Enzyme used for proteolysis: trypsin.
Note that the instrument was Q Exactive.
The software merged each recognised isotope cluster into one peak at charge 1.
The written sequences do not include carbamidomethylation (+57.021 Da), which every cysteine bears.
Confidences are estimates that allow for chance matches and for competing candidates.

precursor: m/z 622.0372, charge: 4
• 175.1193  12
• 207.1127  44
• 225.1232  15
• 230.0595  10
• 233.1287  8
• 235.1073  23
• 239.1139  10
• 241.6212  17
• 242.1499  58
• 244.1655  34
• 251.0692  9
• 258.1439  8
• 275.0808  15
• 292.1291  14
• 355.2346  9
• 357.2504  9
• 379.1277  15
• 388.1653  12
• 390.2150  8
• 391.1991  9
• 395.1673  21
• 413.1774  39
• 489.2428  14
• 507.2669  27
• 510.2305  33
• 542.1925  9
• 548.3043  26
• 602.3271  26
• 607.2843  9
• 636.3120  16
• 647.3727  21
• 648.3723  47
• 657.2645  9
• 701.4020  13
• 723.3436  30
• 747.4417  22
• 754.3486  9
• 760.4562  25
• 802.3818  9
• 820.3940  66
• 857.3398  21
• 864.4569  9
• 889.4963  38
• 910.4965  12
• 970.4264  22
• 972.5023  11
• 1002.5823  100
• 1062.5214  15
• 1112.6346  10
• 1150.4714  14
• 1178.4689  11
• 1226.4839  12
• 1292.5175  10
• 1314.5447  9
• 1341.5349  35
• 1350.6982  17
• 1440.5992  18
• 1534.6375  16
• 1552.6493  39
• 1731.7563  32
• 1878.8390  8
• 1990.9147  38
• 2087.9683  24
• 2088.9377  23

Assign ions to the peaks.
175.1193 (y1), 239.1139 (b2), 395.1673 (b4-H2O), 413.1774 (b4), 507.2669 (y4), 510.2305 (b5), 607.2843 (b6), 636.3120 (y5), 723.3436 (y6), 754.3486 (b7), 802.3818 (y7-H2O), 820.3940 (y7), 1062.5214 (y9), 1292.5175 (b12-H2O), 1534.6375 (b14-H2O), 1552.6493 (b14), 1878.8390 (y16)

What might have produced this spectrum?
#1 HTSSPPFCDGSHIELPSEFNAR, probability 99%

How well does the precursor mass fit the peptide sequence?
Calculated m/z: 622.0355; error: +2.8 ppm.

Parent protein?
Iron-binding zinc finger CDGSH type domain-containing protein (NEMVEDRAFT_v1g241148, A7RWC5), residues 87 to 108.